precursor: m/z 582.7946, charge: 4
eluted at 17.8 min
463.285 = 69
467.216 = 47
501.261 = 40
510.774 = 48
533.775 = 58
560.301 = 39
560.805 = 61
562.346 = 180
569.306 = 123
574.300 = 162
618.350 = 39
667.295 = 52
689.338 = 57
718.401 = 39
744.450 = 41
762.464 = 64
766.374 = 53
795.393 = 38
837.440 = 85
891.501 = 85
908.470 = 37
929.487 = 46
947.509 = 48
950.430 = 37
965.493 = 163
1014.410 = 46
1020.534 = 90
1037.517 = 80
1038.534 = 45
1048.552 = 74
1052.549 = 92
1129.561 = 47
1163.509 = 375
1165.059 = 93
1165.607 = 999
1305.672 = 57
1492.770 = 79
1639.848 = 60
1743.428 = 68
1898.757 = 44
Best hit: TSKVGESFEETLEETVVSTKK, probability 90%
Mods: none
Formula: C100H166N24O39
Matched intensity: 20%
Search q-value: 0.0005
Source protein: Alpha-internexin (Ina, P23565)
Location: 468-488
Protein's organism: Rattus norvegicus
Order not shown by the fragments: T1-S7, E9-L12, T15-V16, S18-K21
Annotated peaks: y4 = 463.29; y5 = 562.35; y7 = 762.46; y8 = 891.50; y9 = 1020.53; y9(2+) = 510.77; y13 = 1492.77; y14 = 1639.85; b7 = 689.34; y7-H2O = 744.45

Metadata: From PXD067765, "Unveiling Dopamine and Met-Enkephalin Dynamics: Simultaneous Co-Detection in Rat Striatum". The sample was obtained from Rattus norvegicus. The sample: material: striatal slice releasate; extract: C18 microbead capture. These are peptides measured without any protease digest. Instrument for these spectra: timsTOF Pro 2.